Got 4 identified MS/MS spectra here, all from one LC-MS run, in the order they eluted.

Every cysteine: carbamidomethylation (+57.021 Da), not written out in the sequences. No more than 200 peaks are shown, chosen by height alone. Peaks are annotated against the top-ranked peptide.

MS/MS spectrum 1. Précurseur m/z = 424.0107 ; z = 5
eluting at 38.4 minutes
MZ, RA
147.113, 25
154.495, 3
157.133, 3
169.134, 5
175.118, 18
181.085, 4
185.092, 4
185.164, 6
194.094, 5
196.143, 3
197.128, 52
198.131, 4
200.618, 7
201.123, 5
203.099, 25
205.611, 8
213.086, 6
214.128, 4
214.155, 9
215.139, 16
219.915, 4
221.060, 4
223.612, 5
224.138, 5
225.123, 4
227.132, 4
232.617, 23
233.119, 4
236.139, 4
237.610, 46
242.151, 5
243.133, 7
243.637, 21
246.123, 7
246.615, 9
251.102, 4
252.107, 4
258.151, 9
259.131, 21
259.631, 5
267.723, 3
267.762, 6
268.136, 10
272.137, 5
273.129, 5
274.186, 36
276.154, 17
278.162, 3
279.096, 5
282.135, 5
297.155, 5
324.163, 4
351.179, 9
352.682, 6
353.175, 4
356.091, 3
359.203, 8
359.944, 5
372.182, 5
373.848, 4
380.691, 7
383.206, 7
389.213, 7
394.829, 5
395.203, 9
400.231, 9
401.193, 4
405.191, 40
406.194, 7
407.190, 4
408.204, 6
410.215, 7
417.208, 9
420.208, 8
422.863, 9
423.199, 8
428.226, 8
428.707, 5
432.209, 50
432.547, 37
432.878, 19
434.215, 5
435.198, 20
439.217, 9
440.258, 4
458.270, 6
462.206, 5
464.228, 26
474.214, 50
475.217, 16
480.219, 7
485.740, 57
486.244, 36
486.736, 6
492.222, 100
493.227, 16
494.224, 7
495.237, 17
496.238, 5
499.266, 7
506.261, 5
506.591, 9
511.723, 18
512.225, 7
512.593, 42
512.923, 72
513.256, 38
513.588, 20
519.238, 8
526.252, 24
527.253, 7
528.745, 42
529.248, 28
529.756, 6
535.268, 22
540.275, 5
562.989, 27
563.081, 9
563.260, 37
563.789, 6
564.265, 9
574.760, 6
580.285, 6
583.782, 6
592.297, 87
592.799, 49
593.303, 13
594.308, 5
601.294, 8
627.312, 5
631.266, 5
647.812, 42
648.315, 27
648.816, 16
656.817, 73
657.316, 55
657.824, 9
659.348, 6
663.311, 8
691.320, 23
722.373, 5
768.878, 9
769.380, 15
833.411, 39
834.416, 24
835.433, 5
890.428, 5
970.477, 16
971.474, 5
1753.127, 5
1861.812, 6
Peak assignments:
y1 +K: 147.11
y2 +E: 276.15
y3 +Y: 439.22
y4 +S: 526.25
y5 +H: 663.31
y7 +GL: 833.41
y7++: 417.21
y8 +H: 970.48
y8++: 485.74
y8+++: 324.16
y9++ +V: 535.27
y10++ +G: 563.79
y11++ +G: 592.30
y11+++: 395.20
y12++ +E: 656.82
b3 +RTM(ox): 405.19
b3++: 203.10
b4 +S: 492.22
b4++: 246.62
b5 +A: 563.26
b5++: 282.14
b6 +Q: 691.32
y2-NH3: 259.13
y7-H2O++: 408.20
y11-NH3++: 583.78
y12-H2O++: 647.81
y14-NH3++: 768.88
b3-H2O++: 194.09
b4-CH4SO: 428.23
b4-H2O: 474.21
b4-H2O++: 237.61
b5-H2O++: 273.13
b9-H2O++: 486.74
a4: 464.23
internal-QI-CO: 214.16
internal-IE-CO: 215.14
internal-IE-H2O: 225.12
internal-QI: 242.15
internal-IE: 243.13
internal-SY: 251.10
internal-GGVH: 351.18
b3 isotope: 406.19
b4-H2O isotope: 475.22
y8++ isotope: 486.24
b4 isotope: 493.23
y4 isotope: 527.25
b5 isotope: 564.27
y11++ isotope: 592.80
y11++ 2nd isotope: 593.30
y12-H2O++ isotope: 648.32
y12-H2O++ 2nd isotope: 648.82
y12++ isotope: 657.32
y12++ 2nd isotope: 657.82
y14-NH3++ isotope: 769.38
y7 isotope: 834.42
y8 isotope: 971.47
Best candidate: RTM(ox)SAQIEGGVHGLHSYEK (confidence 99%)

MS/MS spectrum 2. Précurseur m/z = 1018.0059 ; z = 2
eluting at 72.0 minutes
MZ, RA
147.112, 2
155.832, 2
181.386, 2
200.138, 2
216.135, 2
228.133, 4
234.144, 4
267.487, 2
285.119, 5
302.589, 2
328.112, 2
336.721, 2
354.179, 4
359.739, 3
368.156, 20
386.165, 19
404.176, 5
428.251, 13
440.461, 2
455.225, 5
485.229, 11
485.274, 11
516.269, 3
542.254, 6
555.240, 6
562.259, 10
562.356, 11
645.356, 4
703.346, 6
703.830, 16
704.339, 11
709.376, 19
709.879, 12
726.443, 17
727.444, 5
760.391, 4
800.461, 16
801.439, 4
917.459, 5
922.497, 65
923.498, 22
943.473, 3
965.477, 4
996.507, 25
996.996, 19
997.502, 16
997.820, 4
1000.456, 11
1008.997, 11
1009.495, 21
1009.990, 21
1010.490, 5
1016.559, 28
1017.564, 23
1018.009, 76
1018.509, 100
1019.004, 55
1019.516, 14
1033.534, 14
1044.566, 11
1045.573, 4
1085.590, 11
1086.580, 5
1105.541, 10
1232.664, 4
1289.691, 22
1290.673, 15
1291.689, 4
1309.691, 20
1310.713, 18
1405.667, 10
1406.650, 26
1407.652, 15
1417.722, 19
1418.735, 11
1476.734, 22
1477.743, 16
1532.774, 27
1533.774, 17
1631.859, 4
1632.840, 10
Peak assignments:
y1 +K: 147.11
y2 +S: 234.14
y7: 800.46
y10 +GID: 1085.59
y11 +F: 1232.66
y12 +G: 1289.69
y12++: 645.36
y14 +GA: 1417.72
y14++: 709.38
y15 +D: 1532.77
y16 +V: 1631.86
y18++ +TT: 917.46
b4: 404.18
y2-H2O: 216.14
b3-H2O: 285.12
b4-H2O: 386.17
b5-H2O: 485.23
precursor-H2O++: 1009.00
precursor-NH3++: 1009.50
precursor++: 1018.01
y14++ isotope: 709.88
precursor-NH3++ isotope: 1009.99
precursor-NH3++ 2nd isotope: 1010.49
precursor++ isotope: 1018.51
precursor++ 2nd isotope: 1019.00
y14 isotope: 1418.74
y15 isotope: 1533.77
Best candidate: (carb)-GTTTVDGAGFGIDRPAELSK (confidence 99%)

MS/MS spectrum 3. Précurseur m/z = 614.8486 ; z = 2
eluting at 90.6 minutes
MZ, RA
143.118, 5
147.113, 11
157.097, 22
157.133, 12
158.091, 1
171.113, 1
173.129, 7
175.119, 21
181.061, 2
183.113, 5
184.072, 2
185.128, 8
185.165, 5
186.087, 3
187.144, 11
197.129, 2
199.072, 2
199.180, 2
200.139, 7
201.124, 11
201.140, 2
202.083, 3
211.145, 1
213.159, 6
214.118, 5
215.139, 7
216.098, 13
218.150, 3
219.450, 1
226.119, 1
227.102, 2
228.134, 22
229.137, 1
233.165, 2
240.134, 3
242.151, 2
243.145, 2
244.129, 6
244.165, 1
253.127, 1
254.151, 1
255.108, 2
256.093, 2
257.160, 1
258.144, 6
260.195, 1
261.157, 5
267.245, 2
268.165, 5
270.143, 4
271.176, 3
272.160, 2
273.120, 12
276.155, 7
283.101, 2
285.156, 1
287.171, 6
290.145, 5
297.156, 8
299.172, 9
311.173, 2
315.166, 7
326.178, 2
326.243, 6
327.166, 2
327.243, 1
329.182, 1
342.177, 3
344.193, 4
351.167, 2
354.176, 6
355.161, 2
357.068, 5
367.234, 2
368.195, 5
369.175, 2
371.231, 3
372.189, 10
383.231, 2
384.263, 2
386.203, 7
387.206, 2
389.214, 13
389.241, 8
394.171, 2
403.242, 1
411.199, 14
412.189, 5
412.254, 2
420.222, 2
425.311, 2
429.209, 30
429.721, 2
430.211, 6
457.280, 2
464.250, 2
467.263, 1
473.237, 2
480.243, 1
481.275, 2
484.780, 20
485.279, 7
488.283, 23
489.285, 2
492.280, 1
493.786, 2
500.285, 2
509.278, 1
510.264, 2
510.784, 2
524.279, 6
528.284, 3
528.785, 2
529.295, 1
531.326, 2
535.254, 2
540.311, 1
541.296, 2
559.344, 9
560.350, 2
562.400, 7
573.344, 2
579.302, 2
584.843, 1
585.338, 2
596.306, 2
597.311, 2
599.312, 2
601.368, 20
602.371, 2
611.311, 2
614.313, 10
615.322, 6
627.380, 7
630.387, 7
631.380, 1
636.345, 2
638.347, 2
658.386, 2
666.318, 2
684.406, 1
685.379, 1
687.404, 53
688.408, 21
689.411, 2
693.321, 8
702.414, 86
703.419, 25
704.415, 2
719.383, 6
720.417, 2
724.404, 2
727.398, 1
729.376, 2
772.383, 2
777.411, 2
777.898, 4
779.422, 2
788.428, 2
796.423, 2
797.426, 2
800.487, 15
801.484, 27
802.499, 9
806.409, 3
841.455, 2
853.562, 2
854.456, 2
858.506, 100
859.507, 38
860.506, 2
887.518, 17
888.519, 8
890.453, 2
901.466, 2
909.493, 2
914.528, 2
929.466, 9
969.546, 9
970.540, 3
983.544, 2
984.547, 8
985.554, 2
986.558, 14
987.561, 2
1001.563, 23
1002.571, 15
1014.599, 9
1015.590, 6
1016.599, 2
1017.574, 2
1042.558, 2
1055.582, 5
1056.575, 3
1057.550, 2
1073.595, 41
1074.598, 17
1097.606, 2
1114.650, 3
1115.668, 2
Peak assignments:
y1 +R: 175.12
y2 +D: 290.15
y3 +V: 389.21
y4 +V: 488.28
y5 +L: 601.37
y6 +T: 702.41
y7 +V: 801.48
y8 +G: 858.51
y9 +Q: 986.56
y9++: 493.79
y10 +S: 1073.60
y1-NH3: 158.09
y2-NH3: 273.12
y3-NH3: 372.19
y6-H2O: 684.41
y9-NH3: 969.55
y9-H2O++: 484.78
y10-H2O: 1055.58
b5-H2O: 509.28
b6-NH3: 611.31
a2: 215.14
internal-GV: 157.10
internal-VT-CO: 173.13
internal-VT-H2O: 183.11
internal-LV-CO: 185.17
internal-QG: 186.09
internal-VT: 201.12
internal-LV: 213.16
internal-SQ: 216.10
internal-GVT-H2O: 240.13
internal-GVT: 258.14
internal-QGV: 285.16
internal-GVTL: 371.23
internal-QGVT: 386.20
internal-QGVT isotope: 387.21
y9-H2O++ isotope: 485.28
y4 isotope: 489.29
y5 isotope: 602.37
y6 isotope: 703.42
y8 isotope: 859.51
y8 2nd isotope: 860.51
y9 isotope: 987.56
y10 isotope: 1074.60
Best candidate: (ac)-LSQGVTLVVDR (confidence 99%)

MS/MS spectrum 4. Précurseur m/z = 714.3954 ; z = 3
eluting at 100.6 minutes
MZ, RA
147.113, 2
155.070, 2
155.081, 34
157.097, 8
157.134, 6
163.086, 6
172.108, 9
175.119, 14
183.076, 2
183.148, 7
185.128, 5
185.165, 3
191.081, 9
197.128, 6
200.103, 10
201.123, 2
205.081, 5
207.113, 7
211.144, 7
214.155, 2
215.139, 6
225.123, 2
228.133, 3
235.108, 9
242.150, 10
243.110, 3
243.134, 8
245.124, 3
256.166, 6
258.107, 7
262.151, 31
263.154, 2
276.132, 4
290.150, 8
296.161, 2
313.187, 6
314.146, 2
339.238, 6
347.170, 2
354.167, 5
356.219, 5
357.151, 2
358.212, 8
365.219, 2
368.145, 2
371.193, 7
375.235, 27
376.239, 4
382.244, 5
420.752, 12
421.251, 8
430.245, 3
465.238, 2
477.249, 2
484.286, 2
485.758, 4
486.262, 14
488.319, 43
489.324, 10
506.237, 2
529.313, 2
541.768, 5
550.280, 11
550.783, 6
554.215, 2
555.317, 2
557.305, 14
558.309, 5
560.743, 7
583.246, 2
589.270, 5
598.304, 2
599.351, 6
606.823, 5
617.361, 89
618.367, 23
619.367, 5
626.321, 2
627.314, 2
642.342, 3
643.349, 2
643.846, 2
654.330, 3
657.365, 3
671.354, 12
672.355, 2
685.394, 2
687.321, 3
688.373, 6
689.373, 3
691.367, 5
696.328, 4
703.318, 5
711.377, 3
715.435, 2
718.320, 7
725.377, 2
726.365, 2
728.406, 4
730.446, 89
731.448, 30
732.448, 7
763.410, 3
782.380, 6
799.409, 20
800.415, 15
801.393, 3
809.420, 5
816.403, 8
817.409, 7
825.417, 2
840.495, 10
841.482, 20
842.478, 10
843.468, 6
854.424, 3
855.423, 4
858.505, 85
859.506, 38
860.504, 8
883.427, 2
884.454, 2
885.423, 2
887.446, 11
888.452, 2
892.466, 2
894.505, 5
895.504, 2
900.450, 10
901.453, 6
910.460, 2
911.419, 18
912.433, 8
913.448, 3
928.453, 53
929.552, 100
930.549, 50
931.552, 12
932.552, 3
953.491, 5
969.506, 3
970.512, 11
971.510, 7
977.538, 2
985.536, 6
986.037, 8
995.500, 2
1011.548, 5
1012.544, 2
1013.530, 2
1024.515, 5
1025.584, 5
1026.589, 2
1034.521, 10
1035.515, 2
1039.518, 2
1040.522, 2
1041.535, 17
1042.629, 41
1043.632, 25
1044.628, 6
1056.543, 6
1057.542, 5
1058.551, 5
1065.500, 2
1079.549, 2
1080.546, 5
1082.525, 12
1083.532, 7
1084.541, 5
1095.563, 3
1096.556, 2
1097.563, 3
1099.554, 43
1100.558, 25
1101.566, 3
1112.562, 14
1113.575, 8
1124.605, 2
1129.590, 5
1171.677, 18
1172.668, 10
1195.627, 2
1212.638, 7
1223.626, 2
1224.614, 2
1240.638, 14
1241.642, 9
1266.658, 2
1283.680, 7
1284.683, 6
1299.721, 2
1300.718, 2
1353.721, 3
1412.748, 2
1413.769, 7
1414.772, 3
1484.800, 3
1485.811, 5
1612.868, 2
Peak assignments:
y1 +R: 175.12
y2 +S: 262.15
y3 +I: 375.24
y4 +L: 488.32
y5 +E: 617.36
y6 +L: 730.45
y7 +Q: 858.51
y9 +LA: 1042.63
y10 +E: 1171.68
y11 +Q: 1299.72
y12 +N: 1413.77
y13 +A: 1484.80
y14 +Q: 1612.87
y17++ +PIF: 985.54
b1 +(carb)-K: 172.11
b3 +PI: 382.24
b4 +F: 529.31
b5 +Q: 657.37
b6 +A: 728.41
b8 +NQ: 970.51
b8++: 485.76
b9 +E: 1099.55
b9++: 550.28
b10 +L: 1212.64
b10++: 606.82
b11 +A: 1283.68
b11++: 642.34
y2-NH3: 245.12
y3-NH3: 358.21
y5-H2O: 599.35
y7-H2O: 840.50
y7-NH3: 841.48
y7-H2O++: 420.75
b3-NH3: 365.22
b6-NH3: 711.38
b7-NH3: 825.42
b8-NH3: 953.49
b8-NH3++: 477.25
b9-NH3: 1082.53
b9-NH3++: 541.77
b10-NH3++: 598.30
b11-NH3: 1266.66
internal-LA-CO: 157.13
internal-PI-CO: 183.15
internal-LA: 185.13
internal-QA: 200.10
internal-IS: 201.12
internal-PI: 211.14
internal-QL-CO: 214.16
internal-EL-CO: 215.14
internal-EL-H2O: 225.12
internal-QL: 242.15
internal-NQ: 243.11
internal-EL: 243.13
internal-QE: 258.11
internal-FQ: 276.13
internal-LAQ: 313.19
internal-QAN: 314.15
internal-FQA: 347.17
internal-LEL: 356.22
internal-QEL: 371.19
internal-PIFQA: 557.31
internal-PIFQAN: 671.35
y2 isotope: 263.15
y3 isotope: 376.24
y7-H2O++ isotope: 421.25
y4 isotope: 489.32
b9++ isotope: 550.78
internal-PIFQA isotope: 558.31
y5 isotope: 618.37
y5 2nd isotope: 619.37
internal-PIFQAN isotope: 672.36
y6 isotope: 731.45
y6 2nd isotope: 732.45
y7 isotope: 859.51
y7 2nd isotope: 860.50
b8 isotope: 971.51
y17++ isotope: 986.04
y9 isotope: 1043.63
y9 2nd isotope: 1044.63
b9-NH3 isotope: 1083.53
b9-NH3 2nd isotope: 1084.54
b9 isotope: 1100.56
b9 2nd isotope: 1101.57
b11 isotope: 1284.68
y11 isotope: 1300.72
y12 isotope: 1414.77
Best candidate: (carb)-KPIFQANQELAQLELISR (confidence 99%)

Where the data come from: The sample comes from Homo sapiens. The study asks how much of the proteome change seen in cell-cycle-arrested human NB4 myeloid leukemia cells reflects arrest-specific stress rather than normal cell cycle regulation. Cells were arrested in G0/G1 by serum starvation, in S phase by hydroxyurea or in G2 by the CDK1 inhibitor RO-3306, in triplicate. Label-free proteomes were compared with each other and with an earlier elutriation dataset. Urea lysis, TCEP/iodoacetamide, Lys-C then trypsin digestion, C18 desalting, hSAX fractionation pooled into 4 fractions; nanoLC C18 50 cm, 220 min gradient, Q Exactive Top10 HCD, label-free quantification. The sample: strain: NB4; material: cells; medium: RPMI-1640; method: label-free nanoLC-MS/MS, Q Exactive, Top10 HCD. Protein digestion was performed with trypsin. The method of fragmentation was HCD.